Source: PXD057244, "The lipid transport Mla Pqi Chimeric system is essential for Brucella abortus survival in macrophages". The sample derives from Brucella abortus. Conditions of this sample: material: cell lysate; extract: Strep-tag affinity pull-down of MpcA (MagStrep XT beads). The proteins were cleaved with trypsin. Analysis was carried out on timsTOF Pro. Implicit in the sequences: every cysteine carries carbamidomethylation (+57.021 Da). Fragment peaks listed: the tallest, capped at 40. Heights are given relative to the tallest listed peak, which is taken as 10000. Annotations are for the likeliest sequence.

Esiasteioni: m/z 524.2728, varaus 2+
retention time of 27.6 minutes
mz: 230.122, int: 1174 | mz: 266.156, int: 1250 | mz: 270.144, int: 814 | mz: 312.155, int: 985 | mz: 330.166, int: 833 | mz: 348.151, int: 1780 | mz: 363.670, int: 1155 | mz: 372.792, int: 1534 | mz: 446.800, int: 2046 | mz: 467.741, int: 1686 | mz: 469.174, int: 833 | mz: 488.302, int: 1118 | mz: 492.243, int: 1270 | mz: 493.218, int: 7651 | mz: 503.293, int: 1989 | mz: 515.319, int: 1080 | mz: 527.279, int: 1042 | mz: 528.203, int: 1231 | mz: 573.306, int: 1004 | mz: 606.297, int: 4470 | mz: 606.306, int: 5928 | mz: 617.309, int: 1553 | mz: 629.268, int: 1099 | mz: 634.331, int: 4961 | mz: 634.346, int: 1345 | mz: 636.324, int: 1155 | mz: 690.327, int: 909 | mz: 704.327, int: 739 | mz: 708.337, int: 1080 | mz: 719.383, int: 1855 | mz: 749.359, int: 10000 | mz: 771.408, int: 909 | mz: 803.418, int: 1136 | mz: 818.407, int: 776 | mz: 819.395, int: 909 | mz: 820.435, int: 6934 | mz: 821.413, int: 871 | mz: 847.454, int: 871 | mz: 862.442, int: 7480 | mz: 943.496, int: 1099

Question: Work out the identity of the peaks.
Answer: y4+ (503.293) | y5+ +M (634.331) | y6+ +D (749.359) | y7+ +L (862.442) | y5-NH3+ (617.309) | b5-NH3+ (528.203)

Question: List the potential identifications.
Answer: NALDMSQLR (90%)
Apparently also in the isolation window: EVTLLSACR/2 at m/z 524.78, with b3+ (330.166) | y4+ (493.218) | y5+ (606.306) | y6+ (719.383) | y7+ (820.435)